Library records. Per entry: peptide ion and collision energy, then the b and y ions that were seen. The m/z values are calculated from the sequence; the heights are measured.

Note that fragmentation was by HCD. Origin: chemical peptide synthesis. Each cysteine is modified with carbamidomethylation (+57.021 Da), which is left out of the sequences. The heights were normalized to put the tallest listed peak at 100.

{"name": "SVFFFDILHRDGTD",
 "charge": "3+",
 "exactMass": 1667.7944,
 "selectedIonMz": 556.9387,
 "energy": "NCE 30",
 "msms": [[134.04, 2, "y1"], [187.11, 44, "b2"], [334.18, 5, "b3"], [350.65, 3, "y6++"], [407.14, 1, "y4"], [407.20, 3, "y7++"], [463.74, 8, "y8++"], [521.25, 12, "y9++"], [563.24, 19, "y5"], [594.79, 57, "y10++"], [668.32, 50, "y11++"], [700.30, 41, "y6"], [741.85, 100, "y12++"], [813.38, 35, "y7"], [926.47, 14, "y8"], [1041.50, 20, "y9"], [1188.56, 17, "y10"]]}

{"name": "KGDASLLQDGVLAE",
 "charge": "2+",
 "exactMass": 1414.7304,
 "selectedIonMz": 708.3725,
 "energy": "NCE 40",
 "msms": [[148.06, 99, "y1"], [219.10, 100, "y2"], [301.15, 10, "b3"], [332.18, 8, "y3"], [343.20, 10, "b7++"], [372.19, 17, "b4"], [407.23, 6, "b8++"], [459.22, 14, "b5"], [464.74, 8, "b9++"], [493.25, 7, "b10++"], [572.30, 58, "b6"], [685.39, 59, "b7"], [813.45, 23, "b8"], [928.47, 14, "b9"], [985.49, 64, "b10"], [1084.56, 54, "b11"], [1197.65, 2, "b12"]]}

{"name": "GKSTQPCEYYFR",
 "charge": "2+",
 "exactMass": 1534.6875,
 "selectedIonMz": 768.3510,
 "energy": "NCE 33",
 "msms": [[175.12, 6, "y1"], [186.12, 20, "b2"], [273.16, 6, "b3"], [322.19, 3, "y2"], [374.20, 4, "b4"], [485.25, 6, "y3"], [502.26, 7, "b5"], [517.72, 5, "y7++"], [648.31, 8, "y4"], [739.84, 2, "y11++"], [759.35, 3, "b7"], [777.36, 4, "y5"], [937.39, 6, "y6"], [1034.44, 100, "y7"], [1162.50, 11, "y8"], [1263.55, 12, "y9"], [1350.58, 22, "y10"]]}

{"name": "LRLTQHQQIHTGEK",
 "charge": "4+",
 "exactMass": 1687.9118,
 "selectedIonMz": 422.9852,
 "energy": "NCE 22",
 "msms": [[359.85, 14, "y9+++"], [419.24, 100, "b10+++"], [434.22, 29, "y4"], [503.28, 29, "b8++"], [514.94, 57, "b13+++"], [539.28, 29, "y9++"], [559.83, 14, "b9++"], [612.38, 14, "b5"]]}

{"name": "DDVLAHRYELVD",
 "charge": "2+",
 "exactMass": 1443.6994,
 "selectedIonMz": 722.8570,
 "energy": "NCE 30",
 "msms": [[231.06, 21, "b2"], [233.11, 12, "y2"], [330.13, 56, "b3"], [404.21, 4, "b7++"], [443.21, 15, "b4"], [466.24, 5, "y7++"], [485.74, 5, "b8++"], [501.75, 5, "y8++"], [514.25, 4, "b5"], [550.26, 94, "b9++"], [558.30, 10, "y9++"], [606.80, 100, "b10++"], [607.83, 10, "y10++"], [651.31, 4, "b6"], [656.34, 30, "b11++"], [665.34, 7, "y11++"], [794.40, 16, "y6"], [807.41, 4, "b7"], [931.46, 41, "y7"], [1002.50, 49, "y8"], [1099.52, 17, "b9"], [1115.58, 20, "y9"], [1212.60, 14, "b10"]]}

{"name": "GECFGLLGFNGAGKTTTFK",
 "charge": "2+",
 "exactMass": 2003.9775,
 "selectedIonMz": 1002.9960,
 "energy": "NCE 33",
 "msms": [[147.11, 10, "y1"], [187.07, 9, "b2"], [294.18, 17, "y2"], [347.10, 44, "b3"], [395.23, 13, "y3"], [494.17, 3, "b4"], [496.28, 8, "y4"], [551.19, 18, "b5"], [597.32, 16, "y5"], [614.82, 6, "y12++"], [664.28, 21, "b6"], [671.36, 10, "y13++"], [725.42, 7, "y6"], [727.90, 2, "y14++"], [756.41, 8, "y15++"], [777.36, 8, "b7"], [782.44, 22, "y7"], [829.95, 7, "y16++"], [834.38, 7, "b8"], [853.48, 9, "y8"], [909.96, 8, "y17++"], [910.50, 31, "y9"], [1024.54, 33, "y10"], [1171.61, 18, "y11"], [1228.63, 100, "y12"], [1341.72, 54, "y13"], [1454.80, 8, "y14"], [1511.82, 17, "y15"], [1658.89, 2, "y16"]]}

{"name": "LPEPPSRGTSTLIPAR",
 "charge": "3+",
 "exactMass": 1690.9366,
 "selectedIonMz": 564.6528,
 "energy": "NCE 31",
 "msms": [[175.12, 2, "y1"], [211.14, 5, "b2"], [340.19, 4, "b3"], [343.21, 5, "y3"], [456.29, 2, "y4"], [569.38, 1, "y5"], [628.36, 12, "y12++"], [676.89, 100, "y13++"], [741.41, 18, "y14++"], [789.93, 13, "y15++"]]}

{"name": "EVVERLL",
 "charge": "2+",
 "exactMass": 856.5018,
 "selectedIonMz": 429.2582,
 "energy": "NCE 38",
 "msms": [[132.10, 5, "y1"], [229.12, 20, "b2"], [245.19, 7, "y2"], [401.29, 38, "y3"], [530.33, 93, "y4"], [629.40, 100, "y5"], [728.47, 4, "y6"]]}

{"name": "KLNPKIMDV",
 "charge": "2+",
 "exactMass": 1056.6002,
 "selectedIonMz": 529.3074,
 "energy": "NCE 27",
 "msms": [[118.09, 13, "y1"], [233.11, 54, "y2"], [242.19, 18, "b2"], [347.73, 3, "b6++"], [356.23, 33, "b3"], [364.15, 24, "y3"], [413.25, 21, "b7++"], [453.28, 19, "b4"], [470.77, 100, "b8++"], [477.24, 4, "y4"], [581.38, 21, "b5"], [605.33, 9, "y5"], [694.46, 32, "b6"], [702.39, 76, "y6"], [816.43, 82, "y7"], [825.50, 51, "b7"], [929.51, 50, "y8"], [940.53, 18, "b8"]]}

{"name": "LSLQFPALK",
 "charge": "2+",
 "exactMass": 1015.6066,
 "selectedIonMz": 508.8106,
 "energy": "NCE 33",
 "msms": [[147.11, 11, "y1"], [201.12, 34, "b2"], [214.65, 1, "y4++"], [260.20, 13, "y2"], [331.23, 11, "y3"], [352.21, 2, "y6++"], [408.75, 4, "y7++"], [428.29, 100, "y4"], [442.27, 3, "b4"], [575.36, 72, "y5"], [589.33, 1, "b5"], [686.39, 34, "b6"], [703.41, 40, "y6"], [757.42, 3, "b7"], [816.50, 38, "y7"], [903.53, 57, "y8"]]}

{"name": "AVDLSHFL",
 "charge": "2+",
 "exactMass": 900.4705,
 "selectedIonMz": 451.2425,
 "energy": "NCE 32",
 "msms": [[132.10, 17, "y1"], [171.11, 64, "b2"], [279.17, 27, "y2"], [286.14, 32, "b3"], [416.23, 62, "y3"], [503.26, 40, "y4"], [616.35, 22, "y5"], [731.37, 100, "y6"], [830.44, 9, "y7"]]}